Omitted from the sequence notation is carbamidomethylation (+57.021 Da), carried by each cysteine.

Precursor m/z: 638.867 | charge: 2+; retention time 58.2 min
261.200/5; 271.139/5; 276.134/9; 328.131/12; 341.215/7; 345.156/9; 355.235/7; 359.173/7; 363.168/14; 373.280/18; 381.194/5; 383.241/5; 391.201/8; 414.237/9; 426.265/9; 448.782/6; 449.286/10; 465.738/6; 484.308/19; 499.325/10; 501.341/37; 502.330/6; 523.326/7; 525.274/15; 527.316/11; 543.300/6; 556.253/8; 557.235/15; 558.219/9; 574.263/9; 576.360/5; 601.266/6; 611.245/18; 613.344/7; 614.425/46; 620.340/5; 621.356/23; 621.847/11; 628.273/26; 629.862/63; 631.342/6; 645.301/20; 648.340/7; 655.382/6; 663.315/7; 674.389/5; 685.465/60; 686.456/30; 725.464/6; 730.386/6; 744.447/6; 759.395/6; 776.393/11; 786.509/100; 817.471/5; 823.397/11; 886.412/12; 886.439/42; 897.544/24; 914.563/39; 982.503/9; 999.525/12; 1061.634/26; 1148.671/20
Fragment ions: FQ internal = 276.13 | b3-H2O = 345.16 | IQL internal = 355.24 | b3 = 363.17 | y3 = 373.28 | QTAI internal = 414.24 | y8-H2O^2 = 448.78 | y4-NH3 = 484.31 | y4 = 501.34 | b5-H2O = 574.26 | y5 = 614.43 | prec-H2O^2 = 629.86 | b6-H2O = 645.30 | b6 = 663.32 | y6 = 685.47 | b7 = 776.39 | y7 = 786.51 | b8-H2O = 886.44 | y8-NH3 = 897.54 | y8 = 914.56 | b9-H2O = 999.53 | y9 = 1061.63 | y10 = 1148.67
Best hit: QSFQTAIQLIK 0.50; alternatively QSFQTALQLIK 0.50

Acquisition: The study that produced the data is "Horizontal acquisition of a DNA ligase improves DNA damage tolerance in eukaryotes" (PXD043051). The sample was prepared from Adineta vaga. Conditions of this sample: material: whole animal soluble protein extract. enzyme=trypsin. Analysis was carried out on timsTOF Pro.